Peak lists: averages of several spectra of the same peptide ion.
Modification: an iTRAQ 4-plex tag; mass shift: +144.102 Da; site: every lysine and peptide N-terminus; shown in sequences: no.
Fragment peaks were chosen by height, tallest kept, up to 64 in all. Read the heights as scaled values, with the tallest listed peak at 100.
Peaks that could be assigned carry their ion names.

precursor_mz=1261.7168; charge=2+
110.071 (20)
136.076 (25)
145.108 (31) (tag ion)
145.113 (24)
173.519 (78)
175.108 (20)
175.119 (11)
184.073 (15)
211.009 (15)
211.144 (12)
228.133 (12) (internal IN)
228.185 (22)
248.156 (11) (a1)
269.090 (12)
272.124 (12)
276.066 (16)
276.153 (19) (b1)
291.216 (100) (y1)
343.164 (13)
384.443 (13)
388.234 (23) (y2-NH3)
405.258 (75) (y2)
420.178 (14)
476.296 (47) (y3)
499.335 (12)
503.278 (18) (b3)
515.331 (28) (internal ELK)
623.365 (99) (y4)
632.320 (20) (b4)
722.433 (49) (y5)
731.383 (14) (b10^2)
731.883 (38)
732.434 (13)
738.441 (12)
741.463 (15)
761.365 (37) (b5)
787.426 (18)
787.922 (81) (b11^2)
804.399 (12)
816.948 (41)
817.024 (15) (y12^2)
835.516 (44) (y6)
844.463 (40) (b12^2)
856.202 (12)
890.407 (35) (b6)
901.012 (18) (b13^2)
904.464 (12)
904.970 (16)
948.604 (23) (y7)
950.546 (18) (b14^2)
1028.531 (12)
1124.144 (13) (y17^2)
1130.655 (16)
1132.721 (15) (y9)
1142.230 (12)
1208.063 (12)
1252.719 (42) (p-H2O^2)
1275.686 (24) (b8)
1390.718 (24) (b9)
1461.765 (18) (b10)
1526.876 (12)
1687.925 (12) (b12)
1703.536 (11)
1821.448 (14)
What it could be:
* MINEEELKDAIILVFANK, 0.99
Modified residues: only the fixed ones; Elemental formula: C106[13C]9H192N25[15N]3O32S; Explained intensity: 62%; Protein match: ADP-ribosylation factor 1 (ARF1, Q7KQL3); Protein positions: 110-127; Protein's organism: Plasmodium falciparum

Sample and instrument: Taxonomy: Plasmodium falciparum. Note that fragmentation was by HCD.